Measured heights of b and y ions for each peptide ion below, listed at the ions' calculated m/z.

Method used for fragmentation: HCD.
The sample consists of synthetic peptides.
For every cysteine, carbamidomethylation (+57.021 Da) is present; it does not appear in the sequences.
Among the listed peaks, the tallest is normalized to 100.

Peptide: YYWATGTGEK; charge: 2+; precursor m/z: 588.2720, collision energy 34
147.1128(40) <y1>
246.1266(4) <y5(2+)>
276.1554(6) <y2>
327.1339(30) <b2>
333.1768(21) <y3>
425.2087(3) <y8(2+)>
434.2245(15) <y4>
491.2460(34) <y5>
513.2133(4) <b3>
592.2937(64) <y6>
663.3308(69) <y7>
685.2980(5) <b5>
849.4101(100) <y8>
1012.4734(12) <y9>

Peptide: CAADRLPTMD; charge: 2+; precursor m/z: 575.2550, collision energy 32
134.0448(7) <y1>
232.0750(32) <b2>
265.0853(28) <y2>
287.6237(3) <b5(2+)>
303.1122(15) <b3>
344.1658(13) <b6(2+)>
366.1329(3) <y3>
392.6922(11) <b7(2+)>
418.1391(2) <b4>
443.2160(23) <b8(2+)>
463.1857(20) <y4>
508.7362(2) <b9(2+)>
574.2402(23) <b5>
576.2698(3) <y5>
687.3243(38) <b6>
732.3709(12) <y6>
784.3770(1) <b7>
847.3978(25) <y7>
885.4247(58) <b8>
918.4349(100) <y8>
989.4720(22) <y9>
1016.4652(3) <b9>

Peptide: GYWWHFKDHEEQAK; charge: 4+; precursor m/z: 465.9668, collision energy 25
147.1128(3) <y1>
218.1499(1) <y2>
221.0921(7) <b2>
371.1799(3) <y6(2+)>
374.1715(1) <b8(3+)>
377.8525(1) <y9(3+)>
423.5388(6) <y10(3+)>
475.2511(1) <y4>
485.5652(20) <y11(3+)>
547.5917(100) <y12(3+)>
566.2751(8) <y9(2+)>
601.9461(3) <y13(3+)>
604.2937(2) <y5>
634.8046(26) <y10(2+)>
727.8442(7) <y11(2+)>
741.3526(1) <y6>
1131.5430(1) <y9>

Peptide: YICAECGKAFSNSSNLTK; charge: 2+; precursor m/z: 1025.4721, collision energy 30
147.1128(13) <y1>
248.1605(65) <y2>
277.1547(51) <b2>
361.2445(21) <y3>
437.1853(66) <b3>
475.2875(15) <y4>
508.2224(13) <b4>
637.2650(18) <b5>
649.3515(22) <y6>
850.4265(53) <y8>
887.3984(100) <y16(2+)>
982.4121(17) <b8>
997.4949(45) <y9>
1068.5320(65) <y10>
1253.6484(22) <y12>
1413.6791(40) <y13>